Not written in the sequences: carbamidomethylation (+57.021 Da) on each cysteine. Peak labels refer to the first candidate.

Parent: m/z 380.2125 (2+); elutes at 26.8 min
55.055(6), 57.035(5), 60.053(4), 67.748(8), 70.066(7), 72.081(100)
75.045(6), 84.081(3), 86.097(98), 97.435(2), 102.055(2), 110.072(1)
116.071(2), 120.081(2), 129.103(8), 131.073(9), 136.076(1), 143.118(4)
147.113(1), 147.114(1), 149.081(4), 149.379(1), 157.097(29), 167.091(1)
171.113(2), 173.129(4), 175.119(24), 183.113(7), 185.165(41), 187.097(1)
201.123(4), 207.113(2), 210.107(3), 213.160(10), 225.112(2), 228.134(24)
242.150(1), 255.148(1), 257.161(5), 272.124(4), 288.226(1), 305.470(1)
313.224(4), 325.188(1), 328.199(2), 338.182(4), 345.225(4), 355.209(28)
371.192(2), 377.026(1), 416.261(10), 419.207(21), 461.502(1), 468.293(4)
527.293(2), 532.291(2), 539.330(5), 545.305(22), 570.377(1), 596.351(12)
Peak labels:
175.119 y_1 +R
419.207 y_3 +PM[+15.9949]
532.291 y_4 +I
157.097 b_2 +VG
228.134 b_3 +A
355.209 y_3-CH4SO
468.293 y_4-CH4SO
539.330 y_5-CH4SO
596.351 y_6-CH4SO
129.103 a_2
242.150 internal-GAI
70.066 immonium P
72.081 immonium V
86.097 immonium L/I
Proposed peptides:
1) VGAIPM[+15.9949]R - 0.80
2) none of these - 0.20
Measured neutral mass: 758.410 Da

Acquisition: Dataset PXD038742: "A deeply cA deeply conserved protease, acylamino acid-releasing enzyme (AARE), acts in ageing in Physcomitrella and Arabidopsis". Experimental condition: organism: Physcomitrella patens. Proteins were digested with trypsin. Data were collected on Q Exactive.